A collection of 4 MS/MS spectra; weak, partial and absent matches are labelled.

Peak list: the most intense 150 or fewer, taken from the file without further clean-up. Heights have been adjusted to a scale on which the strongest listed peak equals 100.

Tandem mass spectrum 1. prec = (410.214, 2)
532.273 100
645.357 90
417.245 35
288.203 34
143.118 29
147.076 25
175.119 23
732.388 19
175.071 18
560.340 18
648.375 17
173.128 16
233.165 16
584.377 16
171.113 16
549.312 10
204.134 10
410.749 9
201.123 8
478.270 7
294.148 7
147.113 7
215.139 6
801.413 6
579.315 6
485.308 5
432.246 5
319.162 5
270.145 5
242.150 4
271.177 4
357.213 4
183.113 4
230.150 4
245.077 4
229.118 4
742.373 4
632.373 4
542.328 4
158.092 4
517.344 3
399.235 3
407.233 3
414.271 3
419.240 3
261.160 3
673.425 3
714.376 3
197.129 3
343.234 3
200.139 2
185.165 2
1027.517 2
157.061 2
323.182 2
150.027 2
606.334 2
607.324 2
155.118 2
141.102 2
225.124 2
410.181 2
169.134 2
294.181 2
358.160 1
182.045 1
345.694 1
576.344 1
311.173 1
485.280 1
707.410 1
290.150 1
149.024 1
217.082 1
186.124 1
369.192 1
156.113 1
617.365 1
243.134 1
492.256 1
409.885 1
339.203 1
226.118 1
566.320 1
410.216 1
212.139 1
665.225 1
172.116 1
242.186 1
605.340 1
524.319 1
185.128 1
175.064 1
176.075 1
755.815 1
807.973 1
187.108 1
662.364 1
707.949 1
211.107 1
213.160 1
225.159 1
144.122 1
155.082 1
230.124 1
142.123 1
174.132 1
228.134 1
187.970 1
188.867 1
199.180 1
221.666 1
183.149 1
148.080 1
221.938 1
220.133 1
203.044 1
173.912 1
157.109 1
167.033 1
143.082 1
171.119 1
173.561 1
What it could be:
1. SSLDELR (99%)
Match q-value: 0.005; Measured neutral mass: 818.413 Da; Peptide ends: one end was not made by the enzyme; Residues the ladder does not order: none
Peak assignments: a2 at 147.076, a2 isotope at 148.080, b2-H2O at 157.061, y1-H2O at 157.109, y1-NH3 at 158.092, int. SL-CO at 173.128, int. SL-CO isotope at 174.132, b2 at 175.071, y1 at 175.119, b2 isotope at 176.075, int. SL-H2O at 183.113, int. SL at 201.123, int. EL-CO at 215.139, int. DE-CO at 217.082, int. EL-H2O at 225.124, int. LD at 229.118, int. LD isotope at 230.124, int. EL at 243.134, int. DE at 245.077, b3-H2O at 270.145, y2-NH3 at 271.177, y2 at 288.203, y5++ at 323.182, int. LDE at 358.160, y3-H2O at 399.235, precursor++ at 410.216, y3 at 417.245, y4 at 532.273, y5 at 645.357, y6-H2O at 714.376, y6 at 732.388

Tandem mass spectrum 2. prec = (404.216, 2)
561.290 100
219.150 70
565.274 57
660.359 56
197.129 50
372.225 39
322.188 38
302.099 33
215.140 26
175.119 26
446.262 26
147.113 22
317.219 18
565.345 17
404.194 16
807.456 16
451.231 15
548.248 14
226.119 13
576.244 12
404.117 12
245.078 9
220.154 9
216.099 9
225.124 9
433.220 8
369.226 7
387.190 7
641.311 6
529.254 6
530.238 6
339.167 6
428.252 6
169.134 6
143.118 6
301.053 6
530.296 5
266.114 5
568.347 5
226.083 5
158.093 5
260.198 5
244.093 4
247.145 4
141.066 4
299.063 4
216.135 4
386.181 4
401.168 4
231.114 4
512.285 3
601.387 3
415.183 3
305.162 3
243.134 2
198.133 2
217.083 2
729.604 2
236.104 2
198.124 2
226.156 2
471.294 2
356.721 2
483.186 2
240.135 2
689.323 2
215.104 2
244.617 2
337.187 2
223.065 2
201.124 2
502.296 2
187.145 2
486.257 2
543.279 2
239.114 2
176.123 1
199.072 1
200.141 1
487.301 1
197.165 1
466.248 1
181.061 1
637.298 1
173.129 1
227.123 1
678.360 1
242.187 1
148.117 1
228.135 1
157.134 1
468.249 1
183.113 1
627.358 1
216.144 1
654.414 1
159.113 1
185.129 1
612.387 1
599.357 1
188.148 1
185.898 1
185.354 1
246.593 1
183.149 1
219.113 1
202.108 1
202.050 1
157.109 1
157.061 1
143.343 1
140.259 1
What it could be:
1. FVDEGIK (99%)
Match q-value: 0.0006; Measured neutral mass: 806.417 Da; Residues the ladder does not order: none
Peak assignments: y1 at 147.113, y1 isotope at 148.117, a2 at 219.150, a2 isotope at 220.154, y2-H2O at 242.187, b2 at 247.145, y2 at 260.198, int. DEG at 302.099, y3 at 317.219, int. VDEG at 401.168, int. DEGI at 415.183, y4-H2O at 428.252, y4 at 446.262, y5-H2O at 543.279, y5 at 561.290, y6 at 660.359

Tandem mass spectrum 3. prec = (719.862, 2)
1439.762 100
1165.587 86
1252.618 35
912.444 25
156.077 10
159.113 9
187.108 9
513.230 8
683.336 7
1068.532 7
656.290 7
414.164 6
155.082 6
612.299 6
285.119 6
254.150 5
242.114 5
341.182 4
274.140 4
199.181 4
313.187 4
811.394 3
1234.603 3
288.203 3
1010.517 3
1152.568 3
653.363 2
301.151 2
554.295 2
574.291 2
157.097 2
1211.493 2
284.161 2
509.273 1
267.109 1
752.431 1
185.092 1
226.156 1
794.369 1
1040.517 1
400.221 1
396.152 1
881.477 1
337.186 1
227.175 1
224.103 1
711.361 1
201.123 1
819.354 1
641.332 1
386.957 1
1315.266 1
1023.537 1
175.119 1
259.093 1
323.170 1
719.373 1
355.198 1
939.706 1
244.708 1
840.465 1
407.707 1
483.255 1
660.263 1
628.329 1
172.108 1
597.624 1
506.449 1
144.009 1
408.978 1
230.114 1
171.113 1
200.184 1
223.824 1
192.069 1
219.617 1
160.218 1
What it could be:
1. SVSPGVTQAVVEEH (99%)
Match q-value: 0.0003; Measured neutral mass: 1437.709 Da; Peptide ends: one end was not made by the enzyme; Residues the ladder does not order: S1-V2, G5-V6
Peak assignments: int. PG at 155.082, y1 at 156.077, int. GV at 157.097, a2 at 159.113, int. AV at 171.113, int. SP at 185.092, b2 at 187.108, int. VT at 201.123, int. SPG-H2O at 224.103, int. TQ at 230.114, int. SPG at 242.114, int. PGV at 254.150, int. EE at 259.093, y2-H2O at 267.109, b3 at 274.140, int. VSP at 284.161, y2 at 285.119, int. TQA at 301.151, int. VSPG at 341.182, int. PGVT at 355.198, y3-H2O at 396.152, int. VTQA at 400.221, y3 at 414.164, int. PGVTQ at 483.255, b6-H2O at 509.273, y4 at 513.230, int. PGVTQA at 554.295, y11-H2O++ at 574.291, y5 at 612.299, b7 at 628.329, y6 at 683.336, y7-NH3 at 794.369, y7 at 811.394, y8 at 912.444, y10 at 1068.532, y11 at 1165.587, y12-H2O at 1234.603, y12 at 1252.618

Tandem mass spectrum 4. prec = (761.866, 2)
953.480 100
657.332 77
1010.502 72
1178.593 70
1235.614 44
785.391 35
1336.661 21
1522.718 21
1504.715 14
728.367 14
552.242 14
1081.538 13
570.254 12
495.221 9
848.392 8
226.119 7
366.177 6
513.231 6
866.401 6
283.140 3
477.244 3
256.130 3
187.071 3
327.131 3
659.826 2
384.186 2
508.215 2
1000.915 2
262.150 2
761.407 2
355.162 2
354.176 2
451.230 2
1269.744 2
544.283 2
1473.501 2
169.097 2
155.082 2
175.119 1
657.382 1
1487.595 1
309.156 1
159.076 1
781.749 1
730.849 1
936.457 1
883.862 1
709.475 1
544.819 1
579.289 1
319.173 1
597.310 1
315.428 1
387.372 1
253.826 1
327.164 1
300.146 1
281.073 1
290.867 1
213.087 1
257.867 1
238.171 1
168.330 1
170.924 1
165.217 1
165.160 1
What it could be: none found
Measured neutral mass: 1521.717 Da

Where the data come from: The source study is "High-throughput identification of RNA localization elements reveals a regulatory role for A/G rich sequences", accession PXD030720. The sample analysed here came from Mus musculus. The protease here was trypsin. The peptides were measured on Q Exactive HF. Fragment peaks have been charge-reduced to 1+ wherever their charge could be determined.